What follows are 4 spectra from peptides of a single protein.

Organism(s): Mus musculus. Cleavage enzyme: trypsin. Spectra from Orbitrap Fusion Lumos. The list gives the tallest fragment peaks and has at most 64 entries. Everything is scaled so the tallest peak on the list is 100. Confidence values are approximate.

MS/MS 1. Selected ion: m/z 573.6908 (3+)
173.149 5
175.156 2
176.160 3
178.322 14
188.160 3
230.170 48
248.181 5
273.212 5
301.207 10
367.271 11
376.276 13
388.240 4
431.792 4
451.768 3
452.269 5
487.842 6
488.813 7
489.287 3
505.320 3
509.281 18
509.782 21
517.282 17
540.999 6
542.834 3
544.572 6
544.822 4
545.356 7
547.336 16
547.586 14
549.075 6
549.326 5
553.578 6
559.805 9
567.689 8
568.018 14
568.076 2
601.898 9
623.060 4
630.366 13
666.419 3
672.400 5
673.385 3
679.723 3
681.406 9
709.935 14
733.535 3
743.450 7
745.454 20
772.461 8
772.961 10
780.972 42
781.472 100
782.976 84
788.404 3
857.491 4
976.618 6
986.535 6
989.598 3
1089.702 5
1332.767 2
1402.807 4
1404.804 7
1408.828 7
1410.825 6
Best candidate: (+229.16)-ASEILNEK(+229.16)K(+229.16)
Match confidence: very high
Matched peaks: 230.170 (intact tag), 273.212 (a1), 301.207 (b1), 367.271 (y2^2), 376.276 (y1), 388.240 (b2), 431.792 (y3^2), 488.813 (y4^2), 489.287 (a3), 517.282 (b3), 545.356 (y5^2), 567.689 (precursor-H2O^3), 568.018 (precursor-NH3^3), 601.898 (y6^2), 630.366 (b4), 666.419 (y7^2), 672.400 (b8^2), 709.935 (y8^2), 733.535 (y2), 743.450 (b5), 857.491 (b6), 976.618 (y4), 986.535 (b7), 1089.702 (y5)

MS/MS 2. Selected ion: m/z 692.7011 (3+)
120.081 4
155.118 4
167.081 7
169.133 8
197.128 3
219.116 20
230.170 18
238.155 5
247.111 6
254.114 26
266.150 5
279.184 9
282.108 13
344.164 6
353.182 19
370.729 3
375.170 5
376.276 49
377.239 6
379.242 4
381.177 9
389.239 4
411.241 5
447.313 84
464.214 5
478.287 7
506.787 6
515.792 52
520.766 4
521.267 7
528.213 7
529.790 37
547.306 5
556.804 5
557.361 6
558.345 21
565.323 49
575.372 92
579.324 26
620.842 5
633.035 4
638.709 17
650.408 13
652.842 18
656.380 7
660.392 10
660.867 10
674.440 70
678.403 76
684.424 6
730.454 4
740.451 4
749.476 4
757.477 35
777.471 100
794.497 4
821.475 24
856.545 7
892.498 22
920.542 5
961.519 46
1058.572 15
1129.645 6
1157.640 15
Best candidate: (+229.16)-FTSIVDS(+79.97)PVM(+15.99)VQAK(+229.16)
Match confidence: very high
Matched peaks: 120.081 (Imm-F), 169.133 (int. PV-CO), 197.128 (int. PV), 219.116 (int. VM(+15.99)-CO), 230.170 (intact tag), 247.111 (int. VM(+15.99)), 344.164 (int. PVM(+15.99)), 375.170 (int. M(+15.99)VQ), 376.276 (y1), 377.239 (b1), 379.242 (y5-CH4SO^2), 411.241 (y5^2), 447.313 (y2), 478.287 (b2), 547.306 (b3-H2O), 557.361 (y3-H2O), 558.345 (y3-NH3), 565.323 (b3), 575.372 (y3), 650.408 (a4), 660.392 (b4-H2O), 674.440 (y4), 678.403 (b4), 749.476 (a5), 757.477 (y5-CH4SO), 777.471 (b5), 821.475 (y5), 856.545 (y6-CH4SO), 892.498 (b6), 920.542 (y6), 961.519 (b7-H3PO4), 1058.572 (b8-H3PO4), 1157.640 (b9-H3PO4)

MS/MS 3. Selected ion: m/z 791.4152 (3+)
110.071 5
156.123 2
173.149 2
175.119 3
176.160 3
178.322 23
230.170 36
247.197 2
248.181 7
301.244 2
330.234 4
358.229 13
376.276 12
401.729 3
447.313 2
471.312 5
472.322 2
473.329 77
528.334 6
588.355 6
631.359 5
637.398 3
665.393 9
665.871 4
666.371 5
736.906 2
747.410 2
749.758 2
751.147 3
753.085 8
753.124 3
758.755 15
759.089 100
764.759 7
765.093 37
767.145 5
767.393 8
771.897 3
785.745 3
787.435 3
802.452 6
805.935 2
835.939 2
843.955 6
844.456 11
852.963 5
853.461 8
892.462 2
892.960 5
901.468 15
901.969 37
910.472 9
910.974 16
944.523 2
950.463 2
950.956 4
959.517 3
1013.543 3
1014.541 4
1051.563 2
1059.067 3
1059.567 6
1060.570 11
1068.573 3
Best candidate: (+229.16)-QLGHHVGFRS(+79.97)LQDDPK(+229.16)
Match confidence: very high
Matched peaks: 110.071 (Imm-H), 230.170 (intact tag), 330.234 (a1), 358.229 (b1), 376.276 (y1), 401.729 (b5^2), 471.312 (b2), 473.329 (y2), 528.334 (b3), 588.355 (y3), 631.359 (b9^2), 637.398 (a4), 665.393 (b4), 665.871 (b10-H3PO4^2), 666.371 (b10-H3PO4^2 13C), 736.906 (y11-H3PO4^2), 758.755 (precursor-H3PO4^3), 785.745 (precursor-NH3^3), 802.452 (b5), 843.955 (b13-H3PO4^2), 844.456 (b13-H3PO4^2 13C), 901.468 (b14-H3PO4^2), 944.523 (y6), 950.463 (b14^2), 1013.543 (y7-H3PO4)

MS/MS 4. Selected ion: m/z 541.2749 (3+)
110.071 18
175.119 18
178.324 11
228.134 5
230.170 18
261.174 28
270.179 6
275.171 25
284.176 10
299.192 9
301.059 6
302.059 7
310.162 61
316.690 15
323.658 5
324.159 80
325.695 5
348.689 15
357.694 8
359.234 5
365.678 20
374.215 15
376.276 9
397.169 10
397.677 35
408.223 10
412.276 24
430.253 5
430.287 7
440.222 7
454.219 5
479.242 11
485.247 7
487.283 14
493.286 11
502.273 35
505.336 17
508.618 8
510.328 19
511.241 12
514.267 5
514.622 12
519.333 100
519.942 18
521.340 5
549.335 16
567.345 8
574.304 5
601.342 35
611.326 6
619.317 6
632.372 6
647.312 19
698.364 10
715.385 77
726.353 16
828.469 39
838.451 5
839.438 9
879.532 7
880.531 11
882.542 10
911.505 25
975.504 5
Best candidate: (+229.16)-S(+79.97)LHM(+15.99)INVQAQR
Match confidence: very high
Matched peaks: 110.071 (Imm-H), 175.119 (y1), 228.134 (int. IN), 230.170 (intact tag), 275.171 (b3-H3PO4^2), 324.159 (b3^2), 348.689 (b4-H3PO4^2), 374.215 (y3), 397.169 (b1), 397.677 (b4^2), 412.276 (b2-H3PO4), 454.219 (b5^2), 485.247 (y4-NH3), 502.273 (y4), 508.618 (precursor-H3PO4^3), 511.241 (b6^2), 519.942 (precursor-CH4SO^3), 549.335 (b3-H3PO4), 601.342 (y5), 619.317 (a3), 647.312 (b3), 698.364 (y6-NH3), 715.385 (y6), 828.469 (y7), 911.505 (y8-CH4SO), 975.504 (y8)

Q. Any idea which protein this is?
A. Nebulin (Neb, A0A571BF58).